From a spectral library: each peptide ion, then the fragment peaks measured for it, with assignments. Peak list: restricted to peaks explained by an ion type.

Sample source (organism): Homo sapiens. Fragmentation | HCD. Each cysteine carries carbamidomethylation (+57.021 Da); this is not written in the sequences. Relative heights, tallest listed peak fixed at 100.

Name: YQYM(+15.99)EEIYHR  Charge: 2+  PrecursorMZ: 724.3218
	110.072 | 6 = H immonium
	136.076 | 100 = Y immonium
	175.120 | 40 = y1
	264.137 | 3 = a2
	275.105 | 19 = b2-NH3
	277.085 | 4 = internal-M(+15.99)E
	292.131 | 51 = b2
	311.109 | 5 = internal-YM(+15.99)
	312.181 | 22 = y2
	440.153 | 4 = internal-YM(+15.99)E
	455.195 | 12 = b3
	458.220 | 3 = y3-NH3
	475.245 | 35 = y3
	497.229 | 4 = y7++
	569.198 | 3 = internal-YM(+15.99)EE
	571.307 | 3 = y4-NH3
	588.329 | 33 = y4
	633.785 | 4 = y9-H2O++
	699.365 | 5 = y5-H2O
	717.372 | 30 = y5
	846.417 | 48 = y6
	929.452 | 38 = y7-CH4SO
	993.454 | 13 = y7
	1092.518 | 80 = y8-CH4SO
	1156.520 | 24 = y8
Estimated confidence: 0.99

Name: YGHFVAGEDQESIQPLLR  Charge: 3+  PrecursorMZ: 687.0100
	110.072 | 8 = H immonium
	120.081 | 4 = F immonium
	129.066 | 2 = internal-AG
	136.076 | 6 = Y immonium
	158.093 | 2 = y1-NH3
	159.077 | 3 = internal-GE-CO
	173.129 | 8 = internal-SI-CO
	175.119 | 24 = y1
	183.150 | 5 = internal-PL-CO
	187.072 | 6 = internal-GE
	195.090 | 3 = internal-GH
	201.124 | 3 = internal-SI
	211.145 | 7 = internal-PL
	227.067 | 4 = internal-ED-H2O
	240.099 | 3 = internal-QE-H2O
	242.151 | 3 = internal-IQ
	244.093 | 9 = internal-DQ
	245.077 | 4 = internal-ED
	249.674 | 6 = y4++
	258.109 | 7 = internal-QE
	271.178 | 4 = y2-NH3
	284.089 | 2 = internal-GED-H2O
	285.136 | 4 = internal-HF
	288.204 | 9 = y2
	302.098 | 5 = internal-GED
	324.229 | 1 = internal-PLL
	340.141 | 1 = b3-H2O
	342.157 | 3 = internal-GHF
	355.126 | 3 = internal-EDQ-H2O
	358.152 | 13 = b3
	373.136 | 8 = internal-EDQ
	401.289 | 6 = y3
	441.224 | 1 = internal-GHFV
	452.287 | 1 = internal-IQPL
	477.229 | 6 = a4
	481.314 | 10 = y4-NH3
	488.714 | 6 = b9++
	498.341 | 100 = y4
	505.220 | 11 = b4
	533.306 | 3 = y9-H2O++
	552.744 | 3 = b10++
	604.290 | 15 = b5
	609.375 | 20 = y5-NH3
	626.400 | 41 = y5
	647.331 | 3 = a6
	651.774 | 3 = b12-H2O++
	652.274 | 3 = b12-NH3++
	657.317 | 3 = b6-H2O
	675.326 | 19 = b6
	732.352 | 6 = b7
	739.485 | 24 = y6
	809.491 | 1 = y7-NH3
	826.517 | 51 = y7
	833.395 | 4 = a8
	843.382 | 1 = b8-H2O
	861.395 | 15 = b8
	937.546 | 4 = y8-H2O
	955.560 | 15 = y8
	958.415 | 1 = b9-H2O
	976.413 | 8 = b9
	1104.483 | 3 = b10
	1302.544 | 4 = b12-H2O
	1320.546 | 1 = b12
Estimated confidence: 0.99

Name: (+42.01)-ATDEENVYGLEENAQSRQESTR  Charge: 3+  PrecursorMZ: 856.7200
	101.071 | 16 = Q immonium
	102.055 | 15 = E immonium
	114.055 | 6 = b1
	136.076 | 42 = Y immonium
	143.118 | 6 = internal-GL-CO
	158.092 | 13 = y1-NH3
	171.076 | 14 = internal-ST-H2O
	171.113 | 5 = internal-GL
	175.119 | 40 = y1
	186.088 | 5 = internal-NA
	189.087 | 6 = internal-ST
	197.092 | 17 = b2-H2O
	199.071 | 13 = internal-TD-H2O
	215.103 | 9 = b2
	217.082 | 37 = internal-TD
	231.097 | 10 = internal-EE-CO
	241.082 | 11 = internal-EE-H2O
	244.092 | 10 = internal-EN
	245.076 | 24 = internal-DE
	259.092 | 11 = internal-EE
	312.119 | 35 = b3-H2O
	328.115 | 12 = internal-TDE-H2O
	330.130 | 15 = b3
	346.124 | 17 = internal-TDE
	355.125 | 6 = internal-EEN-H2O
	363.199 | 16 = y3
	373.137 | 4 = internal-EEN
	441.158 | 5 = b4-H2O
	459.171 | 16 = b4
	475.170 | 4 = internal-TDEE
	588.786 | 18 = y10++
	620.296 | 12 = y5
	653.311 | 19 = y11++
	717.826 | 4 = y12++
	774.371 | 15 = y13++
	794.368 | 11 = y14-NH3++
	801.327 | 15 = b7
	802.881 | 62 = y14++
	846.397 | 14 = y7-NH3
	875.408 | 5 = y15-H2O++
	884.419 | 100 = y15++
	933.949 | 28 = y16++
	982.447 | 5 = y17-NH3++
	990.975 | 36 = y17++
	1046.492 | 12 = y18-H2O++
	1046.976 | 11 = y18-NH3++
	1055.503 | 23 = y18++
	1111.503 | 5 = y19-NH3++
	1120.021 | 5 = y19++
	1159.537 | 5 = y10-NH3
Estimated confidence: 0.99

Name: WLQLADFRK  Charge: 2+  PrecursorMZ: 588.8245
	120.080 | 35 = F immonium
	129.101 | 39 = y1-H2O
	130.085 | 7 = y1-NH3
	147.111 | 19 = y1
	159.090 | 39 = W immonium
	272.173 | 64 = a2
	300.170 | 26 = b2
	303.212 | 5 = y2
	428.226 | 15 = b3
	430.238 | 8 = y7-H2O++
	430.734 | 34 = y7-NH3++
	450.279 | 100 = y3
	565.305 | 15 = y4
	636.337 | 30 = y5
	749.418 | 54 = y6
	859.467 | 17 = y7-H2O
	860.466 | 32 = y7-NH3
	877.477 | 52 = y7
	990.561 | 14 = y8
Estimated confidence: 0.99

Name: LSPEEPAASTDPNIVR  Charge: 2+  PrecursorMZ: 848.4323
	169.097 | 3 = internal-PA
	173.128 | 2 = a2
	175.119 | 5 = y1
	185.092 | 2 = internal-SP
	199.108 | 14 = internal-PE-CO
	201.124 | 2 = b2
	227.103 | 36 = internal-PE
	240.134 | 3 = internal-PAA
	259.093 | 3 = internal-EE
	274.187 | 3 = y2
	296.124 | 3 = internal-SPE-H2O
	314.133 | 4 = internal-SPE
	325.187 | 1 = internal-PNI
	356.145 | 66 = internal-PEE
	427.219 | 2 = b4
	443.177 | 7 = internal-SPEE
	524.233 | 4 = internal-PEEPA
	528.265 | 2 = a5
	538.251 | 5 = b5-H2O
	543.240 | 5 = internal-PAASTD
	556.261 | 6 = b5
	570.804 | 15 = y11++
	581.340 | 2 = y5-NH3
	595.270 | 4 = internal-PEEPAA
	598.367 | 74 = y5
	635.324 | 3 = y12++
	713.393 | 5 = y6
	739.367 | 5 = y14-H2O++
	748.373 | 29 = y14++
	795.386 | 1 = b8
	814.440 | 9 = y7
	901.475 | 24 = y8
	972.512 | 15 = y9
	1043.547 | 8 = y10
	1123.580 | 2 = y11-NH3
	1140.601 | 100 = y11
	1251.629 | 2 = y12-H2O
	1269.645 | 10 = y12
	1398.679 | 3 = y13
	1495.736 | 2 = y14
Estimated confidence: 0.99